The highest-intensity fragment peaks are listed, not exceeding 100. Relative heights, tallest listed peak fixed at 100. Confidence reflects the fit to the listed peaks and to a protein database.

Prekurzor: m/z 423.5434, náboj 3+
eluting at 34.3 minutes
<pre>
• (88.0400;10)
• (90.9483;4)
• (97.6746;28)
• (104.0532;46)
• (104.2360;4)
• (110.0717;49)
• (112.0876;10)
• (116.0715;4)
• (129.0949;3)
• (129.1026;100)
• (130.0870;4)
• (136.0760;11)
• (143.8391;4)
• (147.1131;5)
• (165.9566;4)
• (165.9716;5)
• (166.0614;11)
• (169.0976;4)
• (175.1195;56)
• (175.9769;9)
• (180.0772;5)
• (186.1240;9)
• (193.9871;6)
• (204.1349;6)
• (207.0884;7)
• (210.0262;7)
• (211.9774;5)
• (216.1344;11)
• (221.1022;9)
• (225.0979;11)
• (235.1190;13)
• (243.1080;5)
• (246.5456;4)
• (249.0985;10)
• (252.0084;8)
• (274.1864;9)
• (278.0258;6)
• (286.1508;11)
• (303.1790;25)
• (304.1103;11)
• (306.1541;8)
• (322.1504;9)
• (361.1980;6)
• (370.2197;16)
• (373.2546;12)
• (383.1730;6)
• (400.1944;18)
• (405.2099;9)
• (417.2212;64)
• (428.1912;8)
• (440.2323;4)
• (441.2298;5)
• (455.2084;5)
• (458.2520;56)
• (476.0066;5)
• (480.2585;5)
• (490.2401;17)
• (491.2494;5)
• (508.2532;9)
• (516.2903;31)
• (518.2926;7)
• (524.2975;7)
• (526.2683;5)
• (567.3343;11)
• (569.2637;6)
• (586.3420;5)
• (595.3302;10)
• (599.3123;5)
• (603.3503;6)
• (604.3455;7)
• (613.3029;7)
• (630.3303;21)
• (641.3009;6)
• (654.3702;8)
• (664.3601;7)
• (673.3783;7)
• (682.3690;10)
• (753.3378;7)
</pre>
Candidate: SPHSVMNVNQR
Posterior probability: 0.99
PTMs: none
Formula: C51H85N19O17S
Cleavages seen: 7 of 10
Organism: Leishmania tarentolae
Measured neutral mass: 1267.608 Da
Order not shown by the fragments: S1-H3, S4-V5
Explained peaks: 104.0532 (immonium M) | 110.0717 (immonium H) | 112.0876 (immonium R-NH3) | 175.1195 (y1+) | 286.1508 (y2-NH3+) | 303.1790 (y2+) | 322.1504 (b3+) | 400.1944 (y3-NH3+) | 417.2212 (y3+) | 455.2084 (int(HSVM)) | 480.2585 (a5+) | 490.2401 (b5-H2O+) | 508.2532 (b5+) | 516.2903 (y4+) | 613.3029 (y5-NH3+) | 630.3303 (y5+) | 753.3378 (b7+)

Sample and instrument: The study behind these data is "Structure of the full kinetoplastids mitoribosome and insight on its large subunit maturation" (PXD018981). The study's record names Leishmania tarentolae and Trypanosoma cruzi cruzi. Cryo-EM study of mitoribosomes purified from the kinetoplastid parasites Leishmania tarentolae and Trypanosoma cruzi. Proteomics of the purified mitoribosome samples identifies their protein composition. The two species are analysed separately, without a treatment comparison. The protease here was trypsin. The instrument in this experiment was Q Exactive; ions were fragmented by HCD.